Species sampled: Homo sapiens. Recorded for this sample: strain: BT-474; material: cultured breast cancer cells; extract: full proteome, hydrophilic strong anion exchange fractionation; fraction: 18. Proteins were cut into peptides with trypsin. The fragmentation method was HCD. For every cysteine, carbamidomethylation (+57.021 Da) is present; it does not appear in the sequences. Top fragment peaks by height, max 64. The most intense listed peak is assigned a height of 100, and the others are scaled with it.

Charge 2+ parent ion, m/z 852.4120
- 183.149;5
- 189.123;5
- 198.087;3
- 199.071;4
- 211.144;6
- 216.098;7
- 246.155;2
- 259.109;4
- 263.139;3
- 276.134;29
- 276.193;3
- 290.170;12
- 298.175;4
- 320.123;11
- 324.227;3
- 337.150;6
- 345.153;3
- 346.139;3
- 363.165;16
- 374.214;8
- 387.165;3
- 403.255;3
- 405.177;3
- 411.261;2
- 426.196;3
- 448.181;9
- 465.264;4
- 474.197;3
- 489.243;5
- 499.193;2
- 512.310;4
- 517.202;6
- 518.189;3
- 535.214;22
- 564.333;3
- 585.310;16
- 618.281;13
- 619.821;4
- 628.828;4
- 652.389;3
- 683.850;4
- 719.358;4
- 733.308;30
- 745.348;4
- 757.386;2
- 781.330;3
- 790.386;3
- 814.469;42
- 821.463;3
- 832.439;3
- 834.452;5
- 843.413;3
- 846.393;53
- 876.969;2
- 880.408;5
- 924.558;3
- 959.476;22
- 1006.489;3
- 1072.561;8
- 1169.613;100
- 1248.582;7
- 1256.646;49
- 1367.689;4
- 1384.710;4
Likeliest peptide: (carb)-EFQSPLILDEDQAR (0.99)
Modified residues: carbamylation on the N-terminus
Formula: C73H114N20O27
Matched intensity: 75%
Cleavages seen: 11 of 13
Neutral mass: 1702.809 Da
Order not fixed by the main ion series: E1-F2, A13-R14
Peak identities:
y10: 1169.613
y7: 846.393
y11: 1256.646
y6: 733.308
int FQ: 276.134
b4: 535.214
y8: 959.476
int FQS: 363.165
y10(2+): 585.310
y5: 618.281
b2: 320.123
b3: 448.181
y3: 374.214
y9: 1072.561
int QS: 216.098
int PL: 211.144
b4-H2O: 517.202
int PL-CO: 183.149
y4: 489.243
int SPL: 298.175
y12-H2O(2+): 683.850
y12: 1384.710
y11(2+): 628.828
y11-H2O(2+): 619.821
y12-NH3: 1367.689
b6: 745.348
b4-NH3: 518.189
int QS-H2O: 198.087
parent-H2O(2+): 843.413
int FQS-H2O: 345.153
int PLI: 324.227
y2: 246.155
y13-H2O(2+): 757.386
int SPLI: 411.261